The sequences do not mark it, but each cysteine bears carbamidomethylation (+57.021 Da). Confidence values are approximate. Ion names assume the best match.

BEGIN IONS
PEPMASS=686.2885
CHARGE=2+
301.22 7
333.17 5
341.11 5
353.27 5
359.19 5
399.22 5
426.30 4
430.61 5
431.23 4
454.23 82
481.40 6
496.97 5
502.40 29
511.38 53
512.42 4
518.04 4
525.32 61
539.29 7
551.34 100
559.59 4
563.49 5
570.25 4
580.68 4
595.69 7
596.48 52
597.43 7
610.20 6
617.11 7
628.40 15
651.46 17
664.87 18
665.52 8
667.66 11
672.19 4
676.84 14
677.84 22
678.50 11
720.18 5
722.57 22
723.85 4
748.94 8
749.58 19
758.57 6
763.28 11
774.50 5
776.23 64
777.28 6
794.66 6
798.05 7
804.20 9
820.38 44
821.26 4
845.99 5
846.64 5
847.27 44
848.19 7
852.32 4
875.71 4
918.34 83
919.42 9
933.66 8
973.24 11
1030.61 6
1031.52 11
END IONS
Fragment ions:
  301.22 y3-H3PO4
  341.11 b4
  399.22 y3
  426.30 a5
  454.23 b5
  511.38 y5-H3PO4
  512.42 y5-H3PO4 M+1
  525.32 b6
  551.34 y11-H3PO4++
  596.48 b7
  597.43 b7 M+1
  763.28 b8
  776.23 y6
  777.28 y6 M+1
  820.38 y8-H3PO4
  821.26 y8-H3PO4 M+1
  847.27 y7
  848.19 y7 M+1
  918.34 y8
  919.42 y8 M+1
  1031.52 y9
Best candidate: GDPALAAS(ph)PLGS(ph)R
Conf.: very strong
Chemical formula: C51H88N16O24P2
Backbone bonds with an ion: 6 of 12
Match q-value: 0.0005

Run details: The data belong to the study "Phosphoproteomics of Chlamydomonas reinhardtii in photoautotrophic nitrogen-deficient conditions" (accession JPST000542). Sample conditions: organism: Chlamydomonas reinhardtii; material: cells; genotype: tar1-1 mutant; medium: photoautotrophic, nitrogen-deficient, air with 5% CO2. The protein sample was treated with trypsin for digestion. Measurements were performed with LTQ Orbitrap as the instrument. Fragment m/z values are accurate only to about 0.5.